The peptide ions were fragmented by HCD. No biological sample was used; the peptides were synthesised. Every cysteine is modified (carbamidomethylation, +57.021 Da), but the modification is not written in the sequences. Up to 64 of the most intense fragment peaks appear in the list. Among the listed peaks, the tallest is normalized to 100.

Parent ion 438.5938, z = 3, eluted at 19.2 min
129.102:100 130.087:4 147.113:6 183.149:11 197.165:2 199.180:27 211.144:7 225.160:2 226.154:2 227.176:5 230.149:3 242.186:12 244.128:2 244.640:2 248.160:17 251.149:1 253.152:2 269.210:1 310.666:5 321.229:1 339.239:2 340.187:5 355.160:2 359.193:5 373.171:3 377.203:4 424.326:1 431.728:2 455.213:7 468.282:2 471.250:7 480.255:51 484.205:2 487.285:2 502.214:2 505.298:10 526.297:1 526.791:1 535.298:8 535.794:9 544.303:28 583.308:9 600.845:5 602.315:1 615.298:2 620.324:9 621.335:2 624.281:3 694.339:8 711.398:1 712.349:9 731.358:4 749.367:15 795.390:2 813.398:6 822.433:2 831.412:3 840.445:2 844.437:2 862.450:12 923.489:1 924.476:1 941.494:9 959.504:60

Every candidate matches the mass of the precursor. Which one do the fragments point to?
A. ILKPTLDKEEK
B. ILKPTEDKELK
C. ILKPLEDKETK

C, which is ILKPLEDKETK. The number of matched b and y ions is 8 for A, 8 for B and 15 for C.

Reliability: confident
Assignments:
mz,ion
129.102,y(1)-H2O
959.504,y(8)
480.255,y(8)++
544.303,y(9)++
199.180,a(2)
248.160,y(2)
749.367,y(6)
242.186,int. LK
862.450,y(7)
183.149,int. PL-CO
505.298,y(4)
620.324,y(5)
941.494,y(8)-H2O
535.794,y(9)-NH3++
583.308,int. PLEDK
712.349,int. PLEDKE
535.298,y(9)-H2O++
211.144,int. PL
471.250,y(8)-H2O++
455.213,int. PLED
147.113,y(1)
600.845,y(10)++
340.187,int. PLE
310.666,y(5)++
227.176,b(2)
359.193,y(3)-H2O
130.087,y(1)-NH3
377.203,y(3)
731.358,y(6)-H2O
230.149,y(2)-H2O
373.171,int. EDK
244.640,y(4)-NH3++
339.239,int. LKP
487.285,y(4)-H2O
355.160,int. EDK-H2O
431.728,y(7)++
244.128,int. DK
502.214,int. EDKE
468.282,int. KPLE
226.154,int. KP
844.437,y(7)-H2O
253.152,y(4)++
602.315,y(5)-H2O